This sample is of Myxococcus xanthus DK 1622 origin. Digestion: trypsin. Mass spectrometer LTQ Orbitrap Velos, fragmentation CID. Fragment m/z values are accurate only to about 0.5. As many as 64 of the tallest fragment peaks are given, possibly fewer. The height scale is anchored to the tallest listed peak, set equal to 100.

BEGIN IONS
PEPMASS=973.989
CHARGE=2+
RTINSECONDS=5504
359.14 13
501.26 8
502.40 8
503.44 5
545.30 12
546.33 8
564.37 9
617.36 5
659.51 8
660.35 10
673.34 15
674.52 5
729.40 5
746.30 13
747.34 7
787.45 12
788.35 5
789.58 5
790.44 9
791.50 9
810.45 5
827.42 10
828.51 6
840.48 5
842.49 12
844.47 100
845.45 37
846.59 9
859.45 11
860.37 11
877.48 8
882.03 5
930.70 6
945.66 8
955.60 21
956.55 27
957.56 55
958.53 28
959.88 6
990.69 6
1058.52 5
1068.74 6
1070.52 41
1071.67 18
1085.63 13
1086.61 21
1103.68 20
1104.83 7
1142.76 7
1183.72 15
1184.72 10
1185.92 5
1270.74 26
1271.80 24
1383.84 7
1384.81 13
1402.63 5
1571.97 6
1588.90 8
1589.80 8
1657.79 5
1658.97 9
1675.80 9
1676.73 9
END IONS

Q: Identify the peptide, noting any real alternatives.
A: YGGNGDLSLLLGNQWSPR - very strong

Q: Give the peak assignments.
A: 359.14 is y3, 545.30 is y4, 673.34 is y5, 787.45 is y6, 844.47 is y7, 957.56 is y8, 1070.52 is y9, 1183.72 is y10, 1270.74 is y11, 1383.84 is y12, 564.37 is b6, 877.48 is b9, 990.69 is b10, 1103.68 is b11, 1402.63 is b14, 1588.90 is b15, 1675.80 is b16, 827.42 is y7-NH3, 660.35 is b7-NH3, 746.30 is b8-H2O, 859.45 is b9-H2O, 860.37 is b9-NH3, 1085.63 is b11-H2O, 1086.61 is b11-NH3, 1142.76 is b12-H2O, 1384.81 is b14-H2O, 1657.79 is b16-H2O, 674.52 is y5 isotope, 788.35 is y6 isotope, 828.51 is y7-NH3 isotope, 845.45 is y7 isotope, 958.53 is y8 isotope, 1071.67 is y9 isotope, 1104.83 is b11 isotope, 1184.72 is y10 isotope, 1271.80 is y11 isotope, 1589.80 is b15 isotope, 1676.73 is b16 isotope

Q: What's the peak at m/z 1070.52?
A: m/z 1070.52, ion y9, the last 9 residues (LLGNQWSPR), charge 1+.

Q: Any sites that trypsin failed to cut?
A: Zero missed sites.